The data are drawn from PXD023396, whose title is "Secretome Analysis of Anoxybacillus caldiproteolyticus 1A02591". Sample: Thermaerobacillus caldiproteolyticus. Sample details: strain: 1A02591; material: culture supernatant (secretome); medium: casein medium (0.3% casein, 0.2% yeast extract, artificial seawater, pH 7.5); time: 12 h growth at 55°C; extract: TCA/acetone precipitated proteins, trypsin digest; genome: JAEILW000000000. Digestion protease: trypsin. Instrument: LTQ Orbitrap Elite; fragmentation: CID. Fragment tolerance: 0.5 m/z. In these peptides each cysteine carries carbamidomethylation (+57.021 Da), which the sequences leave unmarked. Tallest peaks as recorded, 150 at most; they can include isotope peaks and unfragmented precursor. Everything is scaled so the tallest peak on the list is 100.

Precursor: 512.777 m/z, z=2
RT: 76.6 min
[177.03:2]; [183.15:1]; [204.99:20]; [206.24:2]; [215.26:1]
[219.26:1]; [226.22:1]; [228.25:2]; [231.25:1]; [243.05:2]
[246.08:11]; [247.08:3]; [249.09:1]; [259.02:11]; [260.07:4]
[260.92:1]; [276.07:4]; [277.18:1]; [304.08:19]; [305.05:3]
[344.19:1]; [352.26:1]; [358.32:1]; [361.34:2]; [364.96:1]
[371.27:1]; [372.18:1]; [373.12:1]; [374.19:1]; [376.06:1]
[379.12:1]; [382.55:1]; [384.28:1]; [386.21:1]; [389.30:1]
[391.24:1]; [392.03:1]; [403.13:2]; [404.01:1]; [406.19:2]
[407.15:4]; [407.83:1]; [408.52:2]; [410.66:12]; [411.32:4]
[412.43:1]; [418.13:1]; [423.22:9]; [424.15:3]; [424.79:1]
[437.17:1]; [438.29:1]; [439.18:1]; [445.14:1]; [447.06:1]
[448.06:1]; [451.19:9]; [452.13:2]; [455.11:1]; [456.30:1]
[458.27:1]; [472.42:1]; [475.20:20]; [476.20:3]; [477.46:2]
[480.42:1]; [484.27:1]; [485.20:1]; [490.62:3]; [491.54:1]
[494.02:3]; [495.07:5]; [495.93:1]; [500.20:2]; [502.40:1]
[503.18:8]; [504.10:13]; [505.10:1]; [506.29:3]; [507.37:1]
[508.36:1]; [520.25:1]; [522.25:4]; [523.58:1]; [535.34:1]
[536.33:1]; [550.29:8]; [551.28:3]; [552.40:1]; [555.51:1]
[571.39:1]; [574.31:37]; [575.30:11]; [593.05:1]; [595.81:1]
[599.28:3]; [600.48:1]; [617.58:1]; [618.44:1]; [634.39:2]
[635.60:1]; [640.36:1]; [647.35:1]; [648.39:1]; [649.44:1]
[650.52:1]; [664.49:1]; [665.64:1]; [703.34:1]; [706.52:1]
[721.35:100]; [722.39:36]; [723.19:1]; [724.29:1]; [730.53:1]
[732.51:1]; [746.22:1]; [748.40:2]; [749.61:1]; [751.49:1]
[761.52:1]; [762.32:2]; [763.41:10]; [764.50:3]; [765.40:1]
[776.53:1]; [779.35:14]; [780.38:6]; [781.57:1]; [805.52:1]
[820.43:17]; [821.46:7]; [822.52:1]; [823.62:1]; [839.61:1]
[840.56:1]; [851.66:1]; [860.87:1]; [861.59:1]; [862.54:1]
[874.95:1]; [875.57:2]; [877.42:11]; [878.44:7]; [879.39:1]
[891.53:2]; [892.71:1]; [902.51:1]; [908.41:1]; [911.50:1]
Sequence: FGVFVNDVK (0.99)
Mods: none
Matched intensity: 69%
Backbone bonds with an ion: 7 of 8
Protein: Dihydrolipoyl dehydrogenase (HNR31_000138, A0A7W0BYF8)
Taxon: Thermaerobacillus caldiproteolyticus
Order taken from the database: N6-D7
Matched peaks:
721.35 → y6
574.31 → y5
722.39 → y6 M+1
475.20 → y4
204.99 → b2
304.08 → b3
820.43 → y7
779.35 → b7
410.66 → y7++
575.30 → y5 M+1
246.08 → y2
877.42 → y8
451.19 → b4
423.22 → a4
550.29 → b5
878.44 → b8
821.46 → y7 M+1
780.38 → b7 M+1
522.25 → a5
276.07 → a3
551.28 → b5 M+1
476.20 → y4 M+1
762.32 → b7-NH3
452.13 → b4 M+1
879.39 → b8 M+1